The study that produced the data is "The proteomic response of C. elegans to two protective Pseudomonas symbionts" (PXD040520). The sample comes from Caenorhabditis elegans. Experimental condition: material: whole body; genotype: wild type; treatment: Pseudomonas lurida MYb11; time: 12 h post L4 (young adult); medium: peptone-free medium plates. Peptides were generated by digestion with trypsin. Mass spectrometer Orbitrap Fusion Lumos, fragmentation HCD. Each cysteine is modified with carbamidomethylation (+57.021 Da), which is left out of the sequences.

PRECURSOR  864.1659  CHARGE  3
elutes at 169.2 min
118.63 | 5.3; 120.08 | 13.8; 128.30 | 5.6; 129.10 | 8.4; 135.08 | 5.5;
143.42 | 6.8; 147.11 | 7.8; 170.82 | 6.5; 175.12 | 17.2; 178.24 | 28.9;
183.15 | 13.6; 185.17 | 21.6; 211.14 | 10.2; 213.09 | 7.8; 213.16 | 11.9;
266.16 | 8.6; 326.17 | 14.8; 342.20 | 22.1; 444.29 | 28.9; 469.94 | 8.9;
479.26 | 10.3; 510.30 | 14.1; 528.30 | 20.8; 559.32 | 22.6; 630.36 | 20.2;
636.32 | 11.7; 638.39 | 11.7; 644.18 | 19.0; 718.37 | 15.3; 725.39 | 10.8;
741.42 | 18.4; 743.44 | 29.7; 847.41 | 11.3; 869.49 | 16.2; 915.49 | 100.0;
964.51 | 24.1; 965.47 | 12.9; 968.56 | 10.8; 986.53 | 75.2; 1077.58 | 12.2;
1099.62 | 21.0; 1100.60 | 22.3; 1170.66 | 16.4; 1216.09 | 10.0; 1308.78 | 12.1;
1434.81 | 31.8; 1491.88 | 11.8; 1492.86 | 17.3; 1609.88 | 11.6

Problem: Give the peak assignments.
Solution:
175.12	y1 +R
444.29	y4 +GLV
559.32	y5 +D
630.36	y6 +A
743.44	y7 +L
915.49	y9 +GD
986.53	y10 +A
1099.62	y11 +I
1170.66	y12 +A
213.16	b2 +IV
342.20	b3 +E
741.42	b7
1491.88	b14
185.17	a2
213.09	internal PD
326.17	internal PDI
510.30	internal PDIIA

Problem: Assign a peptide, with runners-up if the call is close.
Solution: IVELTNALKPDIIAIAGDLADGLVR
How sure: confident, 99%

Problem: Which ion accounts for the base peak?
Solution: The ion observed at m/z 915.49 is y9. It represents the last 9 residues (GDLADGLVR), charge 1+.

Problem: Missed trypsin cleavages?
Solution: No site was missed.

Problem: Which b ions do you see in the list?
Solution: b2, b3, b7 and b14.